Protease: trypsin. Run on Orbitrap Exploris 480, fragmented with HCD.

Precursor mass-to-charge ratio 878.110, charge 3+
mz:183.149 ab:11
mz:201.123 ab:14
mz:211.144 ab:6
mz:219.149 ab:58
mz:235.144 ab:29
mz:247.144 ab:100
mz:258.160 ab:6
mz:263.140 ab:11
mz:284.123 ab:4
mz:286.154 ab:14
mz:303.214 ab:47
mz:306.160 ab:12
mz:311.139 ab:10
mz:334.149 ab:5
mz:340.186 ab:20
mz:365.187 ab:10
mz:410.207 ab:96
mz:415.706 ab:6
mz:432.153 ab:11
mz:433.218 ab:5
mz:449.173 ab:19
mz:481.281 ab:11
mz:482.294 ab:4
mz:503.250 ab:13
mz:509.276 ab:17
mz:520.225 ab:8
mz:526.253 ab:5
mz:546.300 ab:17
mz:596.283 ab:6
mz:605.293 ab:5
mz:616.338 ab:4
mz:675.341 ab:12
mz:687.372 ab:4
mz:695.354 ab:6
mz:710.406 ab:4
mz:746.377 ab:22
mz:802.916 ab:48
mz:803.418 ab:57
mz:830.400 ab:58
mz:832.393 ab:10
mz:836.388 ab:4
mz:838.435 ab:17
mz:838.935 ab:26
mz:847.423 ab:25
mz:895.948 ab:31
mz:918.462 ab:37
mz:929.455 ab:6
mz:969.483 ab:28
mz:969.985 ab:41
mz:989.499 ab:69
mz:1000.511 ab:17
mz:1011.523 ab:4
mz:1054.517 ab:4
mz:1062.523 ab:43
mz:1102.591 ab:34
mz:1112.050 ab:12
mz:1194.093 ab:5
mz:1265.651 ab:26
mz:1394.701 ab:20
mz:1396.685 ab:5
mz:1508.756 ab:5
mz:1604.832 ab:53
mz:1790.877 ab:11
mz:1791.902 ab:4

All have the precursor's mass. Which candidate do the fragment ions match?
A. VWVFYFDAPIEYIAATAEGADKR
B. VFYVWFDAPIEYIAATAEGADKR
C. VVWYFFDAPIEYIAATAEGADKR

Option B.

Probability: 99%
Labelled peaks:
  183.15 int(PI-CO)
  211.14 int(PI)
  219.15 a2
  235.14 int(YV-CO)
  247.14 b2
  258.16 int(VW-CO)
  263.14 int(YV)
  284.12 int(DAP)
  286.15 int(VW)
  303.21 y2
  311.14 int(FY)
  340.19 int(PIE)
  410.21 b3
  415.71 y8-NH3^2+
  481.28 a4
  503.25 int(PIEY)
  509.28 b4
  546.30 y5
  596.28 int(FYVW)
  675.34 y6
  687.37 int(PIEYIA)
  695.35 b5
  746.38 y7
  802.92 y15^2+
  803.42 y15^2+ iso1
  830.40 y8-NH3
  838.44 y16^2+
  838.94 y16^2+ iso1
  847.42 y8
  895.95 y17^2+
  918.46 y9
  969.48 y18^2+
  969.99 y18^2+ iso1
  989.50 y10
  1062.52 y19^2+
  1102.59 y11
  1112.05 y20^2+
  1265.65 y12
  1394.70 y13
  1604.83 y15
  1790.88 y17